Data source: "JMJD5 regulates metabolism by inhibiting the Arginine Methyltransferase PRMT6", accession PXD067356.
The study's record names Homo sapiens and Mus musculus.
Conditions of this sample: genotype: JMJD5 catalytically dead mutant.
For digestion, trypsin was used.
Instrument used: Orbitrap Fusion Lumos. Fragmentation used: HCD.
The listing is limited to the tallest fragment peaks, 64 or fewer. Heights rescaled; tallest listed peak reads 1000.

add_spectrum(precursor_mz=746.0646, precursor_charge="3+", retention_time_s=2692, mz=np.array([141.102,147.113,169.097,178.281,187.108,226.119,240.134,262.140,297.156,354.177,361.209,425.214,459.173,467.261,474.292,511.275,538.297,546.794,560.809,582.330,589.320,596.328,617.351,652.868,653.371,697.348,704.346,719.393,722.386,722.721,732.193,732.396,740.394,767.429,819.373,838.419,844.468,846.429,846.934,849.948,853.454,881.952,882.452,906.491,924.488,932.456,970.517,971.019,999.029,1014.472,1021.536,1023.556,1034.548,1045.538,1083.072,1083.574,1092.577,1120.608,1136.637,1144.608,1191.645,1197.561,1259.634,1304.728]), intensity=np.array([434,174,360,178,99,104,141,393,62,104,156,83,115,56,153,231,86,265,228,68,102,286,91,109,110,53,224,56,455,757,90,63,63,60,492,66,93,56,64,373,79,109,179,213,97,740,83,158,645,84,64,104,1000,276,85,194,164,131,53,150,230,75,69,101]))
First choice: APAGQLPRSVDVILDDDLVDK (prob. 99%)
Mods: none | Molecular formula: C97H162N26O34 | Mass error: -1.2 ppm | Cleavages seen: 17 of 20 | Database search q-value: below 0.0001 | Observed mass: 2235.172 Da | Residues whose order the peaks leave open: P7-V10
Matched peaks:
| m/z | ion |
|---|---|
| 141.102 | a2 |
| 147.113 | y1 |
| 169.097 | b2 |
| 187.108 | internal SV |
| 226.119 | internal PAG |
| 240.134 | b3 |
| 262.140 | y2 |
| 297.156 | b4 |
| 354.177 | internal PAGQ |
| 361.209 | y3 |
| 425.214 | b5 |
| 459.173 | internal LDDD |
| 467.261 | internal PAGQL |
| 474.292 | y4 |
| 538.297 | b6 |
| 546.794 | b11 2+ |
| 589.320 | y5 |
| 596.328 | b12 2+ |
| 652.868 | b13 2+ |
| 653.371 | b13 2+ isotope |
| 704.346 | y6 |
| 722.386 | y20 3+ |
| 722.721 | y20 3+ isotope |
| 740.394 | p-NH3 3+ |
| 819.373 | y7 |
| 849.948 | y15 2+ |
| 881.952 | b17 2+ |
| 882.452 | b17 2+ isotope |
| 906.491 | y16 2+ |
| 932.456 | y8 |
| 970.517 | y17 2+ |
| 971.019 | y17 2+ isotope |
| 999.029 | y18 2+ |
| 1034.548 | y19 2+ |
| 1045.538 | y9 |
| 1083.072 | y20 2+ |
| 1083.574 | y20 2+ isotope |
| 1092.577 | b11 |
| 1144.608 | y10 |
| 1191.645 | b12 |
| 1259.634 | y11 |
| 1304.728 | b13 |